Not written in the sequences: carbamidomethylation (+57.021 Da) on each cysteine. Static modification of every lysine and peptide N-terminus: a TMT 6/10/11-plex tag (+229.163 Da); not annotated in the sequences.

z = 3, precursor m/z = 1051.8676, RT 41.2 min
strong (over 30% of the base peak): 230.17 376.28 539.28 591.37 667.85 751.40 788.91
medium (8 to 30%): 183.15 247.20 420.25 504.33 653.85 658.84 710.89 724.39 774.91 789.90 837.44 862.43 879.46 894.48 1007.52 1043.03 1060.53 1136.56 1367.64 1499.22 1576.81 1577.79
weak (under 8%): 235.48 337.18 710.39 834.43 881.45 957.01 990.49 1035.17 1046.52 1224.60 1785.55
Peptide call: W[Trp->Kynurenin]SSTRPEVASIEPLGSSEQQCSQK - good
Molecular formula: C127[13C]8H219N35[15N]2O47S
Precursor error: -0.1 ppm
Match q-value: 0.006
Protein: Nuclear pore membrane glycoprotein 210 (Nup210, Q9QY81)
Residues: 56-79
Observed mass: 3152.581 Da
Residues whose order the peaks leave open: S2-E7, V8-S10, G15-S17
Fragment assignments:
| m/z | ion |
|---|---|
| 230.17 | whole tag |
| 376.28 | y1 |
| 420.25 | b1 |
| 504.33 | y2 |
| 539.28 | b7++ |
| 591.37 | y3 |
| 658.84 | b10-H2O++ |
| 667.85 | b10++ |
| 724.39 | b11++ |
| 751.40 | y4 |
| 788.91 | b12++ |
| 834.43 | b5-NH3 |
| 837.44 | b13++ |
| 862.43 | y5-NH3 |
| 879.46 | y5 |
| 957.01 | b16-H2O++ |
| 990.49 | y6-NH3 |
| 1007.52 | y6 |
| 1060.53 | b7-NH3 |
| 1136.56 | y7 |
| 1367.64 | y10 |
| 1576.81 | b12 |
| 1577.79 | y12 |

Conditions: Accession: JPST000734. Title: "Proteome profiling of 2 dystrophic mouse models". Species sampled: Mus musculus. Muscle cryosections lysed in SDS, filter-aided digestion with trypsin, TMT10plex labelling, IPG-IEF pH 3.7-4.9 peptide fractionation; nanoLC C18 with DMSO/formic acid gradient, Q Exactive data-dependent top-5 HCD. Sample details: strain: C57BL/6 background; material: tibialis anterior muscle; health: mixed: healthy and Duchenne muscular dystrophy models; multiplexed genotypes: wild type, mdx, mdx52 (3 mice each); fraction: IEF fraction 68. Proteins were digested with trypsin. Peptides were fragmented with HCD and the spectra were recorded on Q Exactive.